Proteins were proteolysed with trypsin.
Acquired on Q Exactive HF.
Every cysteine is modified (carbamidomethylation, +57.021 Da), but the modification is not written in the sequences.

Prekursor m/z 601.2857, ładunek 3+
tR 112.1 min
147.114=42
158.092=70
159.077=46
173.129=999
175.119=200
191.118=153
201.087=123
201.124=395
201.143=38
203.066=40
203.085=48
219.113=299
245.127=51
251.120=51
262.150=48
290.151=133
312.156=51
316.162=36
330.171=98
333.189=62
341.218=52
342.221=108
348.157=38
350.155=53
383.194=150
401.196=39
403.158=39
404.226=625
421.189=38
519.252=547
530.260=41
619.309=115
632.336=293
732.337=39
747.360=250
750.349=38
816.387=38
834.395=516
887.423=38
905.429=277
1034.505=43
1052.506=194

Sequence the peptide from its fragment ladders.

Precursor m/z 601.2857 at 3+ works out to 1800.835 Da neutral mass.

y ions, from the C-terminus, starting at water plus a proton (19.018):
y1 175.119: +156.101 = R
y2 262.150: +87.031 = S
y3 333.189: +71.039 = A
y4 404.226: +71.037 = A
y5 519.252: +115.026 = D
y6 632.336: +113.084 = L/I
y7 747.360: +115.024 = D
y8 834.395: +87.035 = S
y9 905.429: +71.034 = A
y10 1052.506: +147.077 = F
From the final y ion to the whole peptide (MH+): 749.34 = unidentified residues

b ladder as read from the N-terminus, with a proton (1.007) as the base:
b2 201.124: +200.117 = possibly L/I + S, or T + V (order not shown)
b3 330.171: +129.047 = E
b 619.309: +289.138 = unidentified residues
b 750.349: +131.040 = M

These steps get as far as [200.117]E[289.138]MFASDLDAASR, leaving the gaps open. Each L may be isoleucine.

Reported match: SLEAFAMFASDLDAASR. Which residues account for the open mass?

Gap 200.117 -> SL (200.116)
Gap 289.138 -> AFA (289.143)
Its calculated mass is 1800.835 Da, and the precursor gives 1800.835.

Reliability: high
Peak identities:
158.092 → y1-NH3
159.077 → internal-AS
173.129 → a2
175.119 → y1
191.118 → internal-AF-CO
201.087 → internal-EA
201.124 → b2
203.066 → internal-SD
203.085 → internal-AM
219.113 → internal-AF
245.127 → y2-NH3
251.120 → y5-H2O²⁺
262.150 → y2
290.151 → internal-AFA
312.156 → b3-H2O
316.162 → y3-NH3
330.171 → b3
333.189 → y3
348.157 → internal-EAF
350.155 → internal-FAM
383.194 → b4-H2O
404.226 → y4
421.189 → internal-AFAM
519.252 → y5
530.260 → b5-H2O
619.309 → b6
632.336 → y6
732.337 → b7-H2O
747.360 → y7
750.349 → b7
816.387 → y8-H2O
834.395 → y8
887.423 → y9-H2O
905.429 → y9
1052.506 → y10